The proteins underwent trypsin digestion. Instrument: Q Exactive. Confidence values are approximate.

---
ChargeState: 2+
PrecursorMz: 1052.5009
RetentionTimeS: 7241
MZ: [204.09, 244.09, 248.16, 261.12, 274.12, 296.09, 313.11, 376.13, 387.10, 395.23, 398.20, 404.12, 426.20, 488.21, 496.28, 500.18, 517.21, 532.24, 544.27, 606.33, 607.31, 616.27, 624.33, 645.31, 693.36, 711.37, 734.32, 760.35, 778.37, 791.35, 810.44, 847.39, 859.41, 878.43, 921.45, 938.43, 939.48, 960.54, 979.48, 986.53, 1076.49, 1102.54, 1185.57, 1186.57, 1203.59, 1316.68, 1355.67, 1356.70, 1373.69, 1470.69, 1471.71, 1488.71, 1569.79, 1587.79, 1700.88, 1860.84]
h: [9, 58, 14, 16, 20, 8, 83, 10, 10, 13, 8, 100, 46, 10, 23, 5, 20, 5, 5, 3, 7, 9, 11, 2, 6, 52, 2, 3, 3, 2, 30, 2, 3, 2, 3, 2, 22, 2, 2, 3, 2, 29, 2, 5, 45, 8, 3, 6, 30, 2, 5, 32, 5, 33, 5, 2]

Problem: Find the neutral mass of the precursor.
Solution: Using (m/z − 1.00728) × 2, the mass is 2102.987 Da.

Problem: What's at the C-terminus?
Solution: Lysine (K)

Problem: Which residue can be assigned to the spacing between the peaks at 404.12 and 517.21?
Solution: The residue matching the gap of 113.09 is leucine or isoleucine (L/I), residue mass 113.08.

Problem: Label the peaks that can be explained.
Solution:
mz,ion
248.16,y2
395.23,y3
496.28,y4
624.33,y5
711.37,y6
810.44,y7
939.48,y8
1102.54,y9
1203.59,y10
1316.68,y11
1373.69,y12
1488.71,y13
1587.79,y14
1700.88,y15
244.09,b2
404.12,b3
517.21,b4
616.27,b5
606.33,y5-H2O
607.31,y5-NH3
693.36,y6-H2O
1185.57,y10-H2O
1186.57,y10-NH3
1355.67,y12-H2O
1471.71,y13-NH3
1569.79,y14-H2O
387.10,b3-NH3
500.18,b4-NH3
376.13,a3
274.12,internal C[Carbamidomethyl]I
488.21,internal C[Carbamidomethyl]IVD

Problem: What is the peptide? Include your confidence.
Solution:
* DQC[Carbamidomethyl]IVDGLTYEVSQTFTK (prob. 99%)

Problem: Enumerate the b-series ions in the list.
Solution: b2, b3, b4 and b5.

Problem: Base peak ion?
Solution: The m/z 404.12 peak is b3, meaning the first 3 residues (DQC), charge 1+.